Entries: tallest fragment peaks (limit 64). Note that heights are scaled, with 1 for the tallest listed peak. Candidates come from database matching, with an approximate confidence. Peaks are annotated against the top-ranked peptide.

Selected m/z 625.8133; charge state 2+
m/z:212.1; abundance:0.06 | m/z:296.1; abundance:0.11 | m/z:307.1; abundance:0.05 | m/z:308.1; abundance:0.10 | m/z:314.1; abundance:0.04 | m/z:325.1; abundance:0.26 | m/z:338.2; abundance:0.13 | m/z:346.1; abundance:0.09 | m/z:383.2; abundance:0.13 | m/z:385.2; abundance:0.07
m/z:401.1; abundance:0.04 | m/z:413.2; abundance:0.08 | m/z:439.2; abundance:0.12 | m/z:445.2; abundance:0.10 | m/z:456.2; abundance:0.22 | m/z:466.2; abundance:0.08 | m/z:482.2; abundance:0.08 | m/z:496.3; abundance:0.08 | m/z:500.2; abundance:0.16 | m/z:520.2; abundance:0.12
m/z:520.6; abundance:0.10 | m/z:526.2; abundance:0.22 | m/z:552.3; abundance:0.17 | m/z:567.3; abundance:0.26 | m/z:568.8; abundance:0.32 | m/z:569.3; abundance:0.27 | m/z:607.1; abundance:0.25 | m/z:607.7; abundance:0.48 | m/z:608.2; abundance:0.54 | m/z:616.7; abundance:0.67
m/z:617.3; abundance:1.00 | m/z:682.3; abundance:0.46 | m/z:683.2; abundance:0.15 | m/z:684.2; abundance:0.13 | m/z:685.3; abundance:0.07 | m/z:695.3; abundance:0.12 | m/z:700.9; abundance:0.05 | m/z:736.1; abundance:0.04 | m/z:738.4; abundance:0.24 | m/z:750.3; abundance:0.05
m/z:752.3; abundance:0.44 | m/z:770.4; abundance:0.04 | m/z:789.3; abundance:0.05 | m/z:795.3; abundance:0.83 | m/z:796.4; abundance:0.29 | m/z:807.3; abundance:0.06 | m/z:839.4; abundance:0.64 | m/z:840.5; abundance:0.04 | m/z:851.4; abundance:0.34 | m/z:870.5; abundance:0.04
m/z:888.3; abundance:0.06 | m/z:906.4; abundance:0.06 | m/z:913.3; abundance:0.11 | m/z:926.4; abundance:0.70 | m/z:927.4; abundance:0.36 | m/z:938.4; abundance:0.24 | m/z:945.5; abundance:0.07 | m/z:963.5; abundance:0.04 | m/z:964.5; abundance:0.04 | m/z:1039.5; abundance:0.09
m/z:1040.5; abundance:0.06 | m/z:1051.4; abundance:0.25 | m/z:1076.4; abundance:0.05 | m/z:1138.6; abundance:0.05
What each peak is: 338.2 [y2], 466.2 [y3], 567.3 [y4], 682.3 [y5], 795.3 [y6], 926.4 [y7], 1039.5 [y8], 520.2 [y8++], 568.8 [y9++], 212.1 [b2], 325.1 [b3], 456.2 [b4], 569.3 [b5], 913.3 [b8], 1076.4 [b9], 307.1 [b3-H2O], 308.1 [b3-NH3], 439.2 [b4-NH3], 552.3 [b5-NH3], 616.7 [precursor-H2O++], 683.2 [y5 isotope], 796.4 [y6 isotope], 927.4 [y7 isotope], 1040.5 [y8 isotope]
Likeliest peptide: NPLMLDTQYR
How sure: 0.99
Matched intensity: 47%
Backbone bonds with an ion: 9 of 9
Protein: Putative ATP-dependent RNA helicase ECM32 (ECM32, P32644)
Protein positions: 876-885
Protein's organism: Saccharomyces cerevisiae

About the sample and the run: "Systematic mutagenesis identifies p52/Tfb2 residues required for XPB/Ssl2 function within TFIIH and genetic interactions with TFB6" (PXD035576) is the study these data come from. The sample material stems from Saccharomyces cerevisiae. Recorded for this sample: material: Rad3-protein A immunoprecipitate (TFIIH) from whole-cell extract; medium: CSM minus leucine; extract: IgG pull-down, TEV elution, trypsin digest. Digestion: trypsin. Instrument | Orbitrap Eclipse. The fragment scans are low resolution (about ±0.5 m/z).